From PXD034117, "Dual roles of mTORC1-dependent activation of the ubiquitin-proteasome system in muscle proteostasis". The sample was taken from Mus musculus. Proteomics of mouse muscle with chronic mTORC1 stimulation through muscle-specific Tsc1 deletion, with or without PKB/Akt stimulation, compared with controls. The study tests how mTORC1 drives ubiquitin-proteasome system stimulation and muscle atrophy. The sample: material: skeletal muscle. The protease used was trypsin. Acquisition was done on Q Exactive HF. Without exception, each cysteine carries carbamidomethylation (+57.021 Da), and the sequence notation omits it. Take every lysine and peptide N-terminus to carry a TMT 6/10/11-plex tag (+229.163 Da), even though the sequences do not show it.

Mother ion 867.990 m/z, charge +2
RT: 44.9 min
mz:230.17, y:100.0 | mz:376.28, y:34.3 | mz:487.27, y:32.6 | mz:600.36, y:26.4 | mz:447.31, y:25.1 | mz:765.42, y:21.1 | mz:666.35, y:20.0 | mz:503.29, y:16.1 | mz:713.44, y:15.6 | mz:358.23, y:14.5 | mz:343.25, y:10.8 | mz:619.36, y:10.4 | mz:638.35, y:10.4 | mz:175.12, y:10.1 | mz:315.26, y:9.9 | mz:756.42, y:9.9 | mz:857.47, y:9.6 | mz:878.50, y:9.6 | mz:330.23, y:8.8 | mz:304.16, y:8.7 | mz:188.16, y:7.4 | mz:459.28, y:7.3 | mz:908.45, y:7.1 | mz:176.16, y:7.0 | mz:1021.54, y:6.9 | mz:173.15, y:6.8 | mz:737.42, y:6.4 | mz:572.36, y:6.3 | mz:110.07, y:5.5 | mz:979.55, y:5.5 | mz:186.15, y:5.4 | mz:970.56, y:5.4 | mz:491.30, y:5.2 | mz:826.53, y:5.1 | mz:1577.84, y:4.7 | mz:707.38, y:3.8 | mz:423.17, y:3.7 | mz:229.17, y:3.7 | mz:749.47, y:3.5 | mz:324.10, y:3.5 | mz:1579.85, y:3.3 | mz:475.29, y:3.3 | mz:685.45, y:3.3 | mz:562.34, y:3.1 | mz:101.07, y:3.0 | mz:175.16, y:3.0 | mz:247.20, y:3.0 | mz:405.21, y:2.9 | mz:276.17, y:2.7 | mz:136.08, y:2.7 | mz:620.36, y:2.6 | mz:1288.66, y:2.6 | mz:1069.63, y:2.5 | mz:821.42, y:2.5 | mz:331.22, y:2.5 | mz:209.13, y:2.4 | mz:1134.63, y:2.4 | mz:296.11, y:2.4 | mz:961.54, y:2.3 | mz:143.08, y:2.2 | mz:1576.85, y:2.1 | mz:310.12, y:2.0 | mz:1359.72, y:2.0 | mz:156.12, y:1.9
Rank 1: ICYVITHGDAK
Est. probability: 99%
Runners-up: n/a
PTMs: only the fixed ones
Calculated monoisotopic mass: 1733.9540 Da
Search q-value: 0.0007
Neutral mass: 1733.965 Da
Termini: one end was not made by the enzyme
Order not shown by the fragments: none
Peaks accounted for: 110.07: imm(H); 136.08: imm(Y); 230.17: intact tag; 310.12: internal HGD; 315.26: a_1; 343.25: b_1; 376.28: y_1; 423.17: internal CYV; 447.31: y_2; 475.29: a_2; 503.29: b_2; 562.34: y_3; 619.36: y_4; 638.35: a_3; 666.35: b_3; 737.42: a_4; 756.42: y_5; 765.42: b_4; 857.47: y_6; 878.50: b_5; 961.54: b_6-H2O; 970.56: y_7; 979.55: b_6; 1069.63: y_8; 1288.66: b_9